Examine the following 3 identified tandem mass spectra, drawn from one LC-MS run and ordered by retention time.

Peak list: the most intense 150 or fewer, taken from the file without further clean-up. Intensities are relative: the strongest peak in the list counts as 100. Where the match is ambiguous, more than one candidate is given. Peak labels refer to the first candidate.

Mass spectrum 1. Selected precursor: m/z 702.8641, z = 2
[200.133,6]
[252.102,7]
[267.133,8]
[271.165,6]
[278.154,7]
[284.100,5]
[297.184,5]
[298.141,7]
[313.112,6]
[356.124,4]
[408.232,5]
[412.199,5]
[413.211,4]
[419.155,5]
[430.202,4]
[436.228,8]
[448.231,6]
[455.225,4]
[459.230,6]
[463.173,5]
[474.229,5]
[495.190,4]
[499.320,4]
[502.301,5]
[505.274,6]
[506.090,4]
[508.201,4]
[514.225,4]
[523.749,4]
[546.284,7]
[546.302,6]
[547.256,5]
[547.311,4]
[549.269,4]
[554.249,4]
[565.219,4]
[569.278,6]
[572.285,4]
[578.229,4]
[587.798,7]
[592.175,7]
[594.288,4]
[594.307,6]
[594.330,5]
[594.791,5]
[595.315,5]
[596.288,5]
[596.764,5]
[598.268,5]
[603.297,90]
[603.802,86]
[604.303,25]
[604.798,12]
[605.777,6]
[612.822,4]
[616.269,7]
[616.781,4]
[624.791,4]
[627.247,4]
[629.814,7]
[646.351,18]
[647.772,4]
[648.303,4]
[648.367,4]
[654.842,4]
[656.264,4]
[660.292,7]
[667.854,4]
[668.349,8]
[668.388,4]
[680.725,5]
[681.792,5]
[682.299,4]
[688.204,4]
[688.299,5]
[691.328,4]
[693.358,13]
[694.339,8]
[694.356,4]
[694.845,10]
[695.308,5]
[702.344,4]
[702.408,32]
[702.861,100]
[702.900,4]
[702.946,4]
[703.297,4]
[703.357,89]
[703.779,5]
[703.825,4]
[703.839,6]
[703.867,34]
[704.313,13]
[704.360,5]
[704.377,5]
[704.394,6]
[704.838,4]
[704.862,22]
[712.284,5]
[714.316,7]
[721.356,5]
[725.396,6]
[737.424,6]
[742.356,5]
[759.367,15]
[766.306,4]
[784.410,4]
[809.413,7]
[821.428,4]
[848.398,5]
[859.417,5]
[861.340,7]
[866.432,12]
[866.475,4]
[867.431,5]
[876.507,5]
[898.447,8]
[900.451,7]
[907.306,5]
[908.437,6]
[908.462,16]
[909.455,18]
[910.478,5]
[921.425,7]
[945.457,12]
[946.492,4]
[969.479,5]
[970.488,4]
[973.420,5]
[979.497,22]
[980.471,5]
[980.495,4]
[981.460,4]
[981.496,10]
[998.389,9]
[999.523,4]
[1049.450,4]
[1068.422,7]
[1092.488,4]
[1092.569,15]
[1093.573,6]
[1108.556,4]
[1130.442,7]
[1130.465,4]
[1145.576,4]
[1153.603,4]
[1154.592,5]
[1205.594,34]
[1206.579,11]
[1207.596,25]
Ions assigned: y4 = 546.30, y6 = 821.43, y7 = 908.46, y8 = 979.50, y10 = 1205.59, y10²⁺ = 603.30, b11²⁺ = 629.81, y10-NH3²⁺ = 594.79, p²⁺ = 702.86, int PEA = 298.14, y4 13C = 547.31, y10²⁺ 13C = 603.80, y10²⁺ 13C2 = 604.30, y8 13C = 980.50
Candidate peptides:
#1 AKPEASFQVWNK | high, 99%

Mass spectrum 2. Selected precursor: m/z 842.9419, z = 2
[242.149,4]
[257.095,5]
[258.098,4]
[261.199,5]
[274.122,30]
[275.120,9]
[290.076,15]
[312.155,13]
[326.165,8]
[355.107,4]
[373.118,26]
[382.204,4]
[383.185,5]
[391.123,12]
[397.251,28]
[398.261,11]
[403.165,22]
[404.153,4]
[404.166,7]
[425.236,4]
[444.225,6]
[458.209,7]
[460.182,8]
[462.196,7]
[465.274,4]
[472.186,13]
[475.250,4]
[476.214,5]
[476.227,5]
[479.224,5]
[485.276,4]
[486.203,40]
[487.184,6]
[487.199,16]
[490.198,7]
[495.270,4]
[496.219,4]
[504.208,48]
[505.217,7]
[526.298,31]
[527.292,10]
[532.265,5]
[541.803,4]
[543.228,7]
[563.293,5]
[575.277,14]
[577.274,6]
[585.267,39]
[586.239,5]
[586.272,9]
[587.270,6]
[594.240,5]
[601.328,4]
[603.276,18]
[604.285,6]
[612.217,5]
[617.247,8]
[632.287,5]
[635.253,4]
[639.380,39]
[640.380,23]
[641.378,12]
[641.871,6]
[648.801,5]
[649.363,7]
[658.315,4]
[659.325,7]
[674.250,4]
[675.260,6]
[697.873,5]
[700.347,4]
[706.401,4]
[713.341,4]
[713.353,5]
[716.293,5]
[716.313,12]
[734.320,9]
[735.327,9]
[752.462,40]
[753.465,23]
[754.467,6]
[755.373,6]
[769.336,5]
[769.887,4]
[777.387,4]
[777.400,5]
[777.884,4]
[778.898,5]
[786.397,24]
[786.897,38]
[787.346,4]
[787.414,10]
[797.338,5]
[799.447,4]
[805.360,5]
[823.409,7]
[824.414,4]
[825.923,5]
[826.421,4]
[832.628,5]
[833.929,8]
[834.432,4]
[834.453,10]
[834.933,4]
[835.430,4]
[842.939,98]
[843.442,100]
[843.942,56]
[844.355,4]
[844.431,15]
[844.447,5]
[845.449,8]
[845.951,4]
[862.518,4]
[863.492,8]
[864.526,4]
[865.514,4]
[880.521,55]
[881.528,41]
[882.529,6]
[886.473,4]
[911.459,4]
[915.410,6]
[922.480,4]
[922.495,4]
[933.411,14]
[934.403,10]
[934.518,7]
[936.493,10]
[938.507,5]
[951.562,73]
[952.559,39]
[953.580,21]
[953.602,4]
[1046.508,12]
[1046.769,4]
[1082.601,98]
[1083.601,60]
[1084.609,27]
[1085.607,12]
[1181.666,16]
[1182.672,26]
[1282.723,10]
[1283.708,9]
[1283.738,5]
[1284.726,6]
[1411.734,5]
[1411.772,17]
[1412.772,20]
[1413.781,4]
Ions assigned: y3 = 397.25, y4 = 526.30, y5 = 639.38, y6 = 752.46, y7 = 880.52, y8 = 951.56, y9 = 1082.60, y9²⁺ = 541.80, y10 = 1181.67, y11 = 1282.72, y11²⁺ = 641.87, y12 = 1411.77, y13²⁺ = 786.40, b2 = 274.12, b3 = 403.17, b4 = 504.21, b5 = 603.28, b6 = 734.32, b7 = 805.36, b8 = 933.41, b9 = 1046.51, b12²⁺ = 713.35, b13²⁺ = 769.89, y7-H2O = 862.52, y7-NH3 = 863.49, y8-NH3 = 934.52, y12-NH3²⁺ = 697.87, y13-H2O²⁺ = 777.40, y13-NH3²⁺ = 777.88, b4-H2O = 486.20, b5-H2O = 585.27, b6-H2O = 716.31, b7-H2O = 787.35, b8-H2O = 915.41, a4 = 476.21, p-H2O²⁺ = 833.93, p²⁺ = 842.94, int QI = 242.15, int MAQI = 444.23, int C(cam)ETV = 490.20, b3 13C = 404.17, b5-H2O 13C = 586.27, b5-H2O 13C2 = 587.27, b5 13C = 604.29, y5 13C = 640.38, y5 13C2 = 641.38, y6 13C = 753.47, y6 13C2 = 754.47, y13²⁺ 13C = 786.90, p-H2O²⁺ 13C = 834.43, p-H2O²⁺ 13C2 = 834.93, p-H2O²⁺ 13C3 = 835.43, p²⁺ 13C = 843.44, p²⁺ 13C2 = 843.94, p²⁺ 13C3 = 844.45, y7 13C = 881.53, y7 13C2 = 882.53, y8 13C = 952.56, y9 13C = 1083.60, y9 13C2 = 1084.61, y9 13C3 = 1085.61, y12 13C = 1412.77, y12 13C2 = 1413.78
Candidate peptides:
#1 LC(cam)ETVMAQILEHLK | high, 99%

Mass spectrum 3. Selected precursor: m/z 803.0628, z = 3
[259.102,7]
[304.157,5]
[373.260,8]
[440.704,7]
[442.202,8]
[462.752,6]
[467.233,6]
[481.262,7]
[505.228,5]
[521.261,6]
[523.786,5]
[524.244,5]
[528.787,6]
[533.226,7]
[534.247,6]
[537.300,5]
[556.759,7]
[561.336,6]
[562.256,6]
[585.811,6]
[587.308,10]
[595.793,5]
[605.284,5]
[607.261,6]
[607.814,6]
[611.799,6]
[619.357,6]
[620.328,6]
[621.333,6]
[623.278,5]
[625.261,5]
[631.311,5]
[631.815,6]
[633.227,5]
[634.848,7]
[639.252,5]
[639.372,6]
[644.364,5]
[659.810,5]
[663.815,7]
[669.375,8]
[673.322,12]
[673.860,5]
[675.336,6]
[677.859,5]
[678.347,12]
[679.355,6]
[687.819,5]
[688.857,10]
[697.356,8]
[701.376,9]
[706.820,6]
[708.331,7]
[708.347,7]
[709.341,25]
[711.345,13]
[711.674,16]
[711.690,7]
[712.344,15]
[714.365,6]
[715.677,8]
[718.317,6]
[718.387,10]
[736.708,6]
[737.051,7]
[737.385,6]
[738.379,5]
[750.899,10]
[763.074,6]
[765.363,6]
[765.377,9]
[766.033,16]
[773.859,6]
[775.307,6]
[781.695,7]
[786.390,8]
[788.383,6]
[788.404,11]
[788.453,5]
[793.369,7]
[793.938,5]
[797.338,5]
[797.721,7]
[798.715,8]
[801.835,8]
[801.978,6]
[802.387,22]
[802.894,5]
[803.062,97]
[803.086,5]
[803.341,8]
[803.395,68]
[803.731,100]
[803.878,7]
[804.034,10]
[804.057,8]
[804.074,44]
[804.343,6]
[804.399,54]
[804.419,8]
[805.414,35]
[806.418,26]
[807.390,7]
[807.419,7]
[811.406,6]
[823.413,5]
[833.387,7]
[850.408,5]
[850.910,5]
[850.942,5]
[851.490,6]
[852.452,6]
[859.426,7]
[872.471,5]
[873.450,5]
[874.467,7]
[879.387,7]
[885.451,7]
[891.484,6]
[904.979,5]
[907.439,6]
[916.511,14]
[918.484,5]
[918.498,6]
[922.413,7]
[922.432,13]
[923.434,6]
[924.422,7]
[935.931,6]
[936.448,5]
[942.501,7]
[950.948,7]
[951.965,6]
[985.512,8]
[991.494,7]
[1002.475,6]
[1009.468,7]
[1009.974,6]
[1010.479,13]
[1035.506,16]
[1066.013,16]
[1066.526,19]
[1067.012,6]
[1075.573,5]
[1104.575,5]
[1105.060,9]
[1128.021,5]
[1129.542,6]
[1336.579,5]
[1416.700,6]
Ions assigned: y6 = 708.35, y7 = 805.41, y8 = 991.49, y14²⁺ = 879.39, y15²⁺ = 935.93, y16²⁺ = 1009.47, y17²⁺ = 1066.01, y18³⁺ = 765.36, b4 = 537.30, b9²⁺ = 611.80, b11 = 1416.70, b13²⁺ = 850.41, y7-NH3 = 788.40, b10-H2O²⁺ = 631.31, b10-NH3²⁺ = 631.82, b12-NH3²⁺ = 793.37, p³⁺ = 803.06, p³⁺ 13C = 803.40, p³⁺ 13C2 = 803.73, y7 13C = 806.42, y7 13C2 = 807.42, b13²⁺ 13C = 850.91, y16²⁺ 13C = 1009.97, y16²⁺ 13C2 = 1010.48
Candidate peptides:
#1 LYLFLQHC(cam)FGHWPLDASFR | fairly high, 90%

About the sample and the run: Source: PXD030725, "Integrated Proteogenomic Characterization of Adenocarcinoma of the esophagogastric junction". The material is from Homo sapiens. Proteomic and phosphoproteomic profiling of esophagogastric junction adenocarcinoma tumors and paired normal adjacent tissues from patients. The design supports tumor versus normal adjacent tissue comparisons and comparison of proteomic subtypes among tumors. Conditions of this sample: material: esophagogastric junction tissue. Proteolytic enzyme: trypsin. The mass spectrometer used for acquisition was autoflex.